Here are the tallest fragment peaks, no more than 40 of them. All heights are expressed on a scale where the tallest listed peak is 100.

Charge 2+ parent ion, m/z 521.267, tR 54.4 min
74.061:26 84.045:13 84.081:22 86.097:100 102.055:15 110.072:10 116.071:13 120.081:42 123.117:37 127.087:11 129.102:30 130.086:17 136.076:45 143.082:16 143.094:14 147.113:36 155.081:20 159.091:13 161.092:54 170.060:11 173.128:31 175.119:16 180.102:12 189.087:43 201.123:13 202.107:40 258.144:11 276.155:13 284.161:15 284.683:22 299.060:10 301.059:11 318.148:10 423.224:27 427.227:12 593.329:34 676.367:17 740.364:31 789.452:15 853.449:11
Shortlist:
* TSLM[+15.9949]GIFEK, secure
Modifications: oxidation on M4; Elemental formula: C46H76N10O15S; Monoisotopic mass: 1040.5212 Da; Backbone bonds with an ion: 6 of 8; Protein: Rab GDP dissociation inhibitor (GDIC1, D8LRP8); Residues: 158-166; Species: Ectocarpus siliculosus
Fragment assignments:
- y1 +K, 147.11
- y2 +E, 276.16
- y3 +F, 423.22
- y5 +GI, 593.33
- y6 +M[+15.9949], 740.36
- y7 +L, 853.45
- y7^2, 427.23
- b2 +TS, 189.09
- y1-H2O, 129.10
- y1-NH3, 130.09
- y2-H2O, 258.14
- y6-CH4SO, 676.37
- y7-CH4SO, 789.45
- b3-H2O, 284.16
- a1, 74.06
- a2, 161.09
- int(SL-CO), 173.13
- int(SL), 201.12
- int(LM[+15.9949]G), 318.15
- immonium E-H2O, 84.05
- immonium K-NH3, 84.08
- immonium L/I, 86.10
- immonium E, 102.06
- immonium F, 120.08

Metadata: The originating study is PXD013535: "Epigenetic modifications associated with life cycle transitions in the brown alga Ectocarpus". The biological source of the sample is Ectocarpus siliculosus. Experimental condition: strain: Ec32; material: histones from isolated nuclei; extract: acid-extracted histones, SDS-PAGE gel band, protease digest. The peptides come from proteins digested with trypsin. MS instrument: Q Exactive HF-X | fragmentation: HCD.